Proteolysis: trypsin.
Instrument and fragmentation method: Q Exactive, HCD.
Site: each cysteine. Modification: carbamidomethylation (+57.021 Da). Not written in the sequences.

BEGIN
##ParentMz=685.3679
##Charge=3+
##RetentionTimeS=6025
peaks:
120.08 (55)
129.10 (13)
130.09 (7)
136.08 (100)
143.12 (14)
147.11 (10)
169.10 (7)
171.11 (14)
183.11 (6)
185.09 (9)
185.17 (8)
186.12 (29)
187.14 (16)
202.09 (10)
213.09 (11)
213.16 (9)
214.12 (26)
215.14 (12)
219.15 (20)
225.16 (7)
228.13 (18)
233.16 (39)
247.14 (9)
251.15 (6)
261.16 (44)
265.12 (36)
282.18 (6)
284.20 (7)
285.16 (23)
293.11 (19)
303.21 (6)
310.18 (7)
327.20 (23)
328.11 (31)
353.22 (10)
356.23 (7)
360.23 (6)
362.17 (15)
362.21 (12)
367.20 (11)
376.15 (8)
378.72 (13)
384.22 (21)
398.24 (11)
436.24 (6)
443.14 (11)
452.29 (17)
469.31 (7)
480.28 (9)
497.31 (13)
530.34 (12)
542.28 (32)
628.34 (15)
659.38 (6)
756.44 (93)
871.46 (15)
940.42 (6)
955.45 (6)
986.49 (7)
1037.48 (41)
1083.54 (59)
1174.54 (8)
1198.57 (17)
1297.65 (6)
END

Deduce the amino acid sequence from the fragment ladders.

Taking the precursor at m/z 685.3679 with its charge of 3+, we get a neutral mass of 2053.082 Da.

y fragments, read from the C-terminus, starting with one water and one proton (19.018):
y1 147.11: +128.09 = K
y2 303.21: +156.10 = R
y4 530.34: +227.13 = a gap (could be A + R, or L/I + N, or Q + V, in either order)
y5 659.38: +129.04 = E
y6 756.44: +97.06 = P
y7 871.46: +115.02 = D
y8 986.49: +115.03 = D
y9 1083.54: +97.05 = P
y10 1198.57: +115.03 = D
y11 1297.65: +99.08 = V
From the last y ion to the whole peptide (MH+): 756.44 = a gap, left open

b ions: N-terminus first, starting mass one proton (1.007):
b2 171.11: +170.10 = a gap (could be A + V, or G + L/I, in either order)
b3 284.20: +113.09 = L/I
b4 398.24: +114.04 = N
b5 497.31: +99.07 = V

Between the cleavages of b 497.31 and y 1297.65, by the precursor mass: 260.14 = a gap (could be F + L/I, or L/I + M(+15.99), in either order)

Reading, N- to C-terminus: {170.10}LNV{260.14}VDPDDPE{227.13}RK (unresolved stretches are given as masses). Read L as L or I.

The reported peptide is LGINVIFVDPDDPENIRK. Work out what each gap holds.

The gap of 170.10 is LG, calculated 170.106.
The gap of 260.14 is IF, calculated 260.152.
The gap of 227.13 is NI, calculated 227.127.
The peptide's calculated mass is 2053.084 Da.

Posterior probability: 99%
Peak identities: 756.44 (y6), 1083.54 (y9), 120.08 (imm. F), 542.28 (y9^2+), 328.11 (DPD internal), 285.16 (GIN internal), 327.20 (INV internal), 384.22 (GINV internal), 1198.57 (y10), 362.17 (FVD internal), 871.46 (y7), 171.11 (b2), 143.12 (a2), 378.72 (y6^2+), 497.31 (b5), 129.10 (y1-H2O), 530.34 (y4), 398.24 (b4), 443.14 (DPDD internal), 147.11 (y1), 480.28 (b5-NH3), 130.09 (y1-NH3), 284.20 (b3), 986.49 (y8), 469.31 (a5), 360.23 (VIF internal), 659.38 (y5), 1297.65 (y11), 436.24 (y7^2+), 303.21 (y2)